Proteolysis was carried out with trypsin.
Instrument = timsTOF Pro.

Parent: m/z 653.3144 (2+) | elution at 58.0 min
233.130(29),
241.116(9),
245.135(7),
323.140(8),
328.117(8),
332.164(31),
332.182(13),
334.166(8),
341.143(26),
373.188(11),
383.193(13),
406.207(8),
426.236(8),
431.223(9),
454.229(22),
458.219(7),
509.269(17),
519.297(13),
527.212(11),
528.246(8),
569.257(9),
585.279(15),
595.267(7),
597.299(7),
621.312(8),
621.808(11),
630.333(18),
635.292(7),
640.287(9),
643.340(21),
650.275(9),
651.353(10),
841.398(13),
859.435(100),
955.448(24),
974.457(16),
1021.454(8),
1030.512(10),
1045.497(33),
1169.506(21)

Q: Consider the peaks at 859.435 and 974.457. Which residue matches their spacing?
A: Subtraction gives 115.022, which matches the residue mass of aspartate (D) (115.027).

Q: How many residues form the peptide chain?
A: Its length is 11 residues.

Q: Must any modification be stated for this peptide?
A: Yes, as follows: oxidation on M1.

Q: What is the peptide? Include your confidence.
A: M(ox)IADPDQLMQK
Match probability: 99%

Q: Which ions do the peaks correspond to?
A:
y7: 859.435
y9: 1045.497
b3: 332.164
a2: 233.130
internal PDQ: 341.143
internal PDQL: 454.229
y5-NH3: 630.333
y8: 974.457
y4: 519.297
b4-CH4SO: 383.193
internal QLM: 373.188
y3: 406.207
prec-CH4SO++: 621.312

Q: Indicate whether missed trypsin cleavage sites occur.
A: There are none.

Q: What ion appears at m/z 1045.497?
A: That's y9 at m/z 1045.497, in other words the last 9 residues (ADPDQLMQK), charge 1+.